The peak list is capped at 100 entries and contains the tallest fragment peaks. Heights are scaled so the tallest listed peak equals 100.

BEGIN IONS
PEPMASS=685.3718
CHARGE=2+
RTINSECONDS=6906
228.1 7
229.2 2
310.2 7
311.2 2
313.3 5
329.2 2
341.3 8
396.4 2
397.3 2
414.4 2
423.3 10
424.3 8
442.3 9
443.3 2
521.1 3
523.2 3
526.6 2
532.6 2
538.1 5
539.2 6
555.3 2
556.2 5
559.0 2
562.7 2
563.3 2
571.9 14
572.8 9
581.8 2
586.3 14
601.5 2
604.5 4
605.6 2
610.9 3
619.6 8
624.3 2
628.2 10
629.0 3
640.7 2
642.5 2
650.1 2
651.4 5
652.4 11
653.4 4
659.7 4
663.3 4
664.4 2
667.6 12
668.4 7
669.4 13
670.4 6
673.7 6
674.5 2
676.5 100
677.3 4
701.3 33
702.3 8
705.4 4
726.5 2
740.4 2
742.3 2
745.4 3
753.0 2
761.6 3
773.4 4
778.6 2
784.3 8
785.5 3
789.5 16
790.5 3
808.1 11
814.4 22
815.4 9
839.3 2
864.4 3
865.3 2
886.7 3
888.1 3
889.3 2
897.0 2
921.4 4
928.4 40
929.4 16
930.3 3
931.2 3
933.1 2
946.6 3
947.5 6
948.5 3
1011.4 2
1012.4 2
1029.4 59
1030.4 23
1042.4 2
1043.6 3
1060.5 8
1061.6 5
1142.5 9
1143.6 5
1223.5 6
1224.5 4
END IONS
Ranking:
  GGLLTNIDYLYK (almost certain)
Error: +0.1 ppm | Matched intensity: 67% | Backbone bonds with an ion: 10 of 11
Marked peaks: 676.5 is p-18^2; 1029.4 is y8; 928.4 is y7; 701.3 is y5; 1030.4 is y8+i; 814.4 is y6; 571.9 is y9^2; 586.3 is y4; 669.4 is b7; 652.4 is b7-17; 423.3 is y3; 628.2 is y10^2; 1142.5 is y9; 442.3 is b5; 815.4 is y6+i; 702.3 is y5+i; 1060.5 is b10; 341.3 is b4; 784.3 is b8; 228.1 is b3; 310.2 is y2; 947.5 is b9; 670.4 is b7+i; 539.2 is b6-17; 1223.5 is b11; 313.3 is a4; 1061.6 is b10+i; 556.2 is b6; 1143.6 is y9+i; 653.4 is b7-17+i; 1224.5 is b11+i; 948.5 is b9+i; 785.5 is b8+i; 1011.4 is y8-18; 443.3 is b5+i

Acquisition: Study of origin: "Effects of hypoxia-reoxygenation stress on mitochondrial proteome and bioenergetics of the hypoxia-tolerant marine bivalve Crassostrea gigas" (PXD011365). The analysed material came from Magallana gigas. Recorded for this sample: material: gill mitochondria; extract: phosphoprotein-enriched mitochondrial proteins. The proteins had been digested by trypsin. Which fragmentation method? CID. Expect fragment mass errors of up to 0.5 m/z.